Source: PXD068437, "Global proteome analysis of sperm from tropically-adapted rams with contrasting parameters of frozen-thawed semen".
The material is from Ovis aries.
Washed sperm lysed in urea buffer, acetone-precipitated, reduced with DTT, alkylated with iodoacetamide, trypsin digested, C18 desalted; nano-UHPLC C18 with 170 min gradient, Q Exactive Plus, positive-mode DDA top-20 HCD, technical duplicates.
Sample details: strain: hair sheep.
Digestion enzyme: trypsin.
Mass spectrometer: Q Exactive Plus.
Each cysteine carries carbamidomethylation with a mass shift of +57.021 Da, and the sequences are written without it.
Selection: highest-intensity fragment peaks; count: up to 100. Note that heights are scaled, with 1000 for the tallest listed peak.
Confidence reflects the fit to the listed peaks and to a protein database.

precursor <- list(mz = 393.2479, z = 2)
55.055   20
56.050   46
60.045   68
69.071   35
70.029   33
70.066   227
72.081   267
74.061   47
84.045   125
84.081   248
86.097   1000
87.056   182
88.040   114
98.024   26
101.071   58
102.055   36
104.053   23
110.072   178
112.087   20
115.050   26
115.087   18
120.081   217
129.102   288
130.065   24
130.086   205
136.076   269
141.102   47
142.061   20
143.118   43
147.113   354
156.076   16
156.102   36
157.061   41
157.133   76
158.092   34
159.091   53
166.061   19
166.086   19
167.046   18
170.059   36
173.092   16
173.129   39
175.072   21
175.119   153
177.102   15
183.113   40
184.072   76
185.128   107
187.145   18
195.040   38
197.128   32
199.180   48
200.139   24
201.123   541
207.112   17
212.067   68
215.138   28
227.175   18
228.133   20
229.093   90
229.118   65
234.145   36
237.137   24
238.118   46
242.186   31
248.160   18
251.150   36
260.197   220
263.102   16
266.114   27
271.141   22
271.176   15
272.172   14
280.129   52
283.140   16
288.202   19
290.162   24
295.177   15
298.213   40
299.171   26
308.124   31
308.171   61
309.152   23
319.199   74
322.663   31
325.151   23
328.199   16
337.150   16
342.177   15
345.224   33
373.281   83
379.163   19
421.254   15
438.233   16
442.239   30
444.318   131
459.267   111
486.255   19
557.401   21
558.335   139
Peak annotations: 147.113 [y1 +K] | 260.197 [y2 +L] | 373.281 [y3 +L] | 444.318 [y4 +A] | 557.401 [y5 +I] | 229.093 [b2 +NN] | 342.177 [b3 +I] | 129.102 [y1-H2O] | 130.086 [y1-NH3] | 242.186 [y2-H2O] | 212.067 [b2-NH3] | 325.151 [b3-NH3] | 87.056 [a1] | 298.213 [int. IAL] | 299.171 [int. NIA] | 84.081 [Imm-K-NH3] | 86.097 [Imm-L/I]
Interpretation: NNIALLK (confidence 98%)
Modifications: none | Matched intensity: 39% | Measured neutral mass: 784.481 Da | Stretches of unproven order: none